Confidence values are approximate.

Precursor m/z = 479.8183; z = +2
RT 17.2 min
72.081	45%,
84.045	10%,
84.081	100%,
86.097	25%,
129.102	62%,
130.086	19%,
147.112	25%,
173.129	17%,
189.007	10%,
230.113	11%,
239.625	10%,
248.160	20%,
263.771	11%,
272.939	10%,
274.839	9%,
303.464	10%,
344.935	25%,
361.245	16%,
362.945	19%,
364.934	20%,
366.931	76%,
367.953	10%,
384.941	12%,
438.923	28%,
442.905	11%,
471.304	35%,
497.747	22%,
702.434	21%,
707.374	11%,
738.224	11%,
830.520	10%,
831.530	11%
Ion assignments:
ion	m/z
y1	147.112
y2	248.160
y3	361.245
y6	702.434
y7	830.520
y1-H2O	129.102
y1-NH3	130.086
prec-NH3++	471.304
Imm-K-NH3	84.081
Imm-L/I	86.097
y7 M+1	831.530
Shortlist: {"KKDIILTK": 0.99}
PTMs: none | Chemical formula: C44H83N11O12 | Precursor mass error: -0.2 ppm | Species: Bacillus atrophaeus | Order not fixed by the main ion series: D3-I5

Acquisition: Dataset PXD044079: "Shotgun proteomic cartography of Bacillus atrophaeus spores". The sample was sourced from Bacillus atrophaeus ATCC 9372. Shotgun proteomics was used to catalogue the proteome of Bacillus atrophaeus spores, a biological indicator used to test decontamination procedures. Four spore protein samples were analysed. Enzyme: trypsin. Data were collected on Q Exactive HF.